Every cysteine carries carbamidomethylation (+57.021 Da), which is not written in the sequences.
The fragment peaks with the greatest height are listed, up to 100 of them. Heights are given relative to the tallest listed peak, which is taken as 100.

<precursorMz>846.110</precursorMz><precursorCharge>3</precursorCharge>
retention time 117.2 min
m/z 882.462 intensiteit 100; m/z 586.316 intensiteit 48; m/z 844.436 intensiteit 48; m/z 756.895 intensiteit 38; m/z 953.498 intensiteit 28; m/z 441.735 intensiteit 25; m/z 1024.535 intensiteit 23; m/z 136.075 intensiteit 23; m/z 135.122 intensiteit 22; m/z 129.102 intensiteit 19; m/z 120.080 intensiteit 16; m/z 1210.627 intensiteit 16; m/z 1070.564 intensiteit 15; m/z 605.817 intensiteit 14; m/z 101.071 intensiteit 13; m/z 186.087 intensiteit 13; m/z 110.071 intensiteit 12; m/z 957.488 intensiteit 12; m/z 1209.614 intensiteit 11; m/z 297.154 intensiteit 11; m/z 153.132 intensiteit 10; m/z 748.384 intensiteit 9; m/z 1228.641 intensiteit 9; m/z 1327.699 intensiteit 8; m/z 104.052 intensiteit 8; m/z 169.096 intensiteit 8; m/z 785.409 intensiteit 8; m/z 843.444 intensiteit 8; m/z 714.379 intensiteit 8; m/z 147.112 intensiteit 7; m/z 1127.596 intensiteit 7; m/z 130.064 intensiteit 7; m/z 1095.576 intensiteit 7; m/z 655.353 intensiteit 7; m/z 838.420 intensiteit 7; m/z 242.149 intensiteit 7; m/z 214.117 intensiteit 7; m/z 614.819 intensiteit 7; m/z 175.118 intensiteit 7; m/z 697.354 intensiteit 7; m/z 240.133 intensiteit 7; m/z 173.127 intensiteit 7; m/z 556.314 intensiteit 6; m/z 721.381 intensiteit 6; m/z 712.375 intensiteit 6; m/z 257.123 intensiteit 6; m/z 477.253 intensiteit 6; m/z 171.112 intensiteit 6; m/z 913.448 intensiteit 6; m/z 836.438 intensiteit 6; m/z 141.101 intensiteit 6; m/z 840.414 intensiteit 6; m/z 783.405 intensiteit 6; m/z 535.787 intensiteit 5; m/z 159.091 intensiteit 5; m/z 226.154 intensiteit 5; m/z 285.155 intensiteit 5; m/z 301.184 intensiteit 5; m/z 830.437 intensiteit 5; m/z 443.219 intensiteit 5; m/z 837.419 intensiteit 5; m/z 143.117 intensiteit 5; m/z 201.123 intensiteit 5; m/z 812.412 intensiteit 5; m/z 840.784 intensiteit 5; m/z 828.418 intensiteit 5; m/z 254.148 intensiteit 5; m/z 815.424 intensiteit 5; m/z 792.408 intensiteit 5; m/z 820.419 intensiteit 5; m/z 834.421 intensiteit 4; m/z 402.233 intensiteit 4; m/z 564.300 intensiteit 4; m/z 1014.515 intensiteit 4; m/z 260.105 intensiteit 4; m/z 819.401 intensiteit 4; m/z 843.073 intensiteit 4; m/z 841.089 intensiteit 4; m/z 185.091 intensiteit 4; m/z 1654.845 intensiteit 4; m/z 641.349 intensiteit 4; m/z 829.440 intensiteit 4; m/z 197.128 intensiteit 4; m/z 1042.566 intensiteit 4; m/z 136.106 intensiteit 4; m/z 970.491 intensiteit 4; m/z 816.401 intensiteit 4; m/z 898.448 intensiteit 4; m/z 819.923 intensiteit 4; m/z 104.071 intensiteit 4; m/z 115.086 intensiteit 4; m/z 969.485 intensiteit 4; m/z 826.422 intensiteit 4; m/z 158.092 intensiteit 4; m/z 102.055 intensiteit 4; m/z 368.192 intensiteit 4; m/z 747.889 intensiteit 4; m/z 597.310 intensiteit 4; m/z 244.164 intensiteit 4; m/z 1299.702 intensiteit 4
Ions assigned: {"y1 +K": 147.112, "y2 +P": 244.164, "y3 +G": 301.184, "y4 +T": 402.233, "y6 +PS": 586.316, "y7 +Q": 714.379, "y8 +A": 785.409, "y9 +P": 882.462, "y9++": 441.735, "y10 +A": 953.498, "y10++": 477.253, "y11 +A": 1024.535, "y12 +A": 1095.576, "y13 +N": 1209.614, "b3 +AGL": 242.149, "b6 +ASR": 556.314, "b8 +WT": 843.444, "b9 +N": 957.488, "b10 +L": 1070.564, "b10++": 535.787, "b11 +G": 1127.596, "b11++": 564.300, "b12 +T": 1228.641, "b12++": 614.819, "b13 +V": 1327.699, "b14++ +N": 721.381, "b15++ +A": 756.895, "b16++ +A": 792.408, "b17 +A": 1654.845, "y1-H2O": 129.102, "y2-H2O": 226.154, "y7-NH3": 697.354, "b8-NH3": 826.422, "b12-H2O": 1210.627, "b12-H2O++": 605.817, "b13-H2O++": 655.353, "b14-H2O++": 712.375, "b15-H2O++": 747.889, "b15-NH3++": 748.384, "b16-H2O++": 783.405, "a2": 101.071, "a10": 1042.566, "a13": 1299.702, "int AP-CO": 141.101, "int GL-CO": 143.117, "int NA-CO": 158.092, "int AP": 169.096, "int GL": 171.112, "int TV-CO": 173.127, "int PS": 185.091, "int NA": 186.087, "int TV": 201.123, "int VN": 214.117, "int AAP": 240.133, "int NAA": 257.123, "int NLG": 285.155, "int PAQ": 297.154, "int APAQ": 368.192, "imm W": 159.091}
Peptide: AGLASRWTNLGTVNAAAPAQPSTGPK - almost certain
Modified residues: none
Monoisotopic mass: 2535.3194 Da
From protein: Amyloid beta A4 precursor protein-binding family B member 1-interacting protein (APBB1IP, Q7Z5R6)
Neutral mass: 2535.308 Da

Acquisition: Sample from Homo sapiens. Proteomic profiling of the brain-metastatic breast cancer cell line 231-BR, looking for biomarkers and therapeutic targets of brain metastasis. The runs appear to be fractions or samples (S1-S4) with replicate injections. Proteins were digested with trypsin. The technique used to fragment the peptides was HCD.